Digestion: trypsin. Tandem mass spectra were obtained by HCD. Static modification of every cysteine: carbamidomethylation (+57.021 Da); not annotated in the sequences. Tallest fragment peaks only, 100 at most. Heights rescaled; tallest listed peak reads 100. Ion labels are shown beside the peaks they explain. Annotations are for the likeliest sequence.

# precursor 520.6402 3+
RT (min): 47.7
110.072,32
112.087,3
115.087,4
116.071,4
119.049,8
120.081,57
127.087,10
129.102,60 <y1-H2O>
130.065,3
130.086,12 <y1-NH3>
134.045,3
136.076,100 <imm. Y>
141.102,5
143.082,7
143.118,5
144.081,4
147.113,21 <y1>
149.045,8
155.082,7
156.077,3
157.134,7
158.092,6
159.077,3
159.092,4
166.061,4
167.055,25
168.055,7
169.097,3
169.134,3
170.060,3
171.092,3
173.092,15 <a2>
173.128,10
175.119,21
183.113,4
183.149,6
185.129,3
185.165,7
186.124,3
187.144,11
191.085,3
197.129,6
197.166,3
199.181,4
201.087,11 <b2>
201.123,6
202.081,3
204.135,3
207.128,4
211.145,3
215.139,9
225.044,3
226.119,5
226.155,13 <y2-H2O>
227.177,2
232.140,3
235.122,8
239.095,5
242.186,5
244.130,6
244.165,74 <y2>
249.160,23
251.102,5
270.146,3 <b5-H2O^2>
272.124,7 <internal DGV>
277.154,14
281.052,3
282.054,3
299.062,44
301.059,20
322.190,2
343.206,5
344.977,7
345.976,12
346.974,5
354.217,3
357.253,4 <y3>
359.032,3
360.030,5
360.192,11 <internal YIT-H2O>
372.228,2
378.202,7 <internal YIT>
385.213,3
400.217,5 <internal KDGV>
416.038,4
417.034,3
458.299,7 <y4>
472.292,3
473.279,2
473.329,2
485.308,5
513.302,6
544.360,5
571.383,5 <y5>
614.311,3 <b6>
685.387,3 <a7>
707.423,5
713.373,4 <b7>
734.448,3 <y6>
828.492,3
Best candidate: AELKDGVLYITIPK - confident
Modifications: none; Chemical formula: C73H122N16O21; Calculated mass: 1558.8970 Da; Precursor mass error: +1.1 ppm; Bond coverage: 9 of 13; Residues whose order the peaks leave open: A1-E2, L3-G6